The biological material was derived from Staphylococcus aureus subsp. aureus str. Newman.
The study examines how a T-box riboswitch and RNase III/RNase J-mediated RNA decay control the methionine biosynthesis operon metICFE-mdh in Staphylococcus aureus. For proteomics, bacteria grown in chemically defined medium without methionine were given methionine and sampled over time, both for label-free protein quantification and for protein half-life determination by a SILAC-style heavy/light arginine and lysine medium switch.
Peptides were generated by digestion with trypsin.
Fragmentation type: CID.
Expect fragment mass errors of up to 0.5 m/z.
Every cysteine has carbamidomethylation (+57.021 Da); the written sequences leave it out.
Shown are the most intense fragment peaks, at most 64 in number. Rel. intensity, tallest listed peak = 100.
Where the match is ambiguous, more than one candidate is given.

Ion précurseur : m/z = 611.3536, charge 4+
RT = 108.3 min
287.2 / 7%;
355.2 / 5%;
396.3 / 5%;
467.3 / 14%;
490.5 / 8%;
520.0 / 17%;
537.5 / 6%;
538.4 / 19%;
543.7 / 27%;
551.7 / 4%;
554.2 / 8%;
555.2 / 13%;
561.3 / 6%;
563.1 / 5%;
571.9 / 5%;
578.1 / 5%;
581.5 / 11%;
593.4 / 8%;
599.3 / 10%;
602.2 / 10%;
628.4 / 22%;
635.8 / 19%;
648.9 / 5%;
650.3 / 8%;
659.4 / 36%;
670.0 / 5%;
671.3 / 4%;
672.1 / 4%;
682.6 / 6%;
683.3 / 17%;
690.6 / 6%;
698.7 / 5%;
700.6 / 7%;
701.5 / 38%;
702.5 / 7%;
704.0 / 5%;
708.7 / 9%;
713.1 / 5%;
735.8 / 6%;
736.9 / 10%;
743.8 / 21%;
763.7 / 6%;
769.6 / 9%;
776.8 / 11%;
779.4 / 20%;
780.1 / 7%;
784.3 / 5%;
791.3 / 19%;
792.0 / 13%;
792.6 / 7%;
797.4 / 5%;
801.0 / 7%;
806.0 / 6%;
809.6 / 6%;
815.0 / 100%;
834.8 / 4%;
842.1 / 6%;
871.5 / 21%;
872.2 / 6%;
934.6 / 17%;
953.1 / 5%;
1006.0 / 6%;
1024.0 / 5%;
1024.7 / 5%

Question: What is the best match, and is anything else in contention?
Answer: R[Label:13C(6)15N(4)]VAK[Label:13C(6)15N(2)]EEGILAGISSGAAIYAAIQK[Label:13C(6)15N(2)] (prob. 0.99)

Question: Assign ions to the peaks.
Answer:
b17^2 815.0
y6 701.5
b20^3 659.4
b10^2 or b17^3 543.7
b12^2 628.4
b18^2 871.5
b15^2 743.8
b16^2 779.4
y5 538.4
b19^3 635.8
b21^3 or y6-H2O 683.3
y4 467.3
b18^3 581.5
b5 602.2
y6 isotope 702.5
y7-NH3 797.4
b19^2 953.1
b21^2 1024.0
y3 396.3

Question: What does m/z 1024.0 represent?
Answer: You are looking at b21^2 at m/z 1024.0, which corresponds to the first 21 residues (RVAKEEGILAGISSGAAIYAA), charge 2+.

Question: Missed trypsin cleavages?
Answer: Missed sites: 0.

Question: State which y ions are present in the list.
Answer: y3, y4, y5 and y6.

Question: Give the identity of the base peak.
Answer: Identity of m/z 815.0: b17^2 - the first 17 residues (RVAKEEGILAGISSGAA), charge 2+.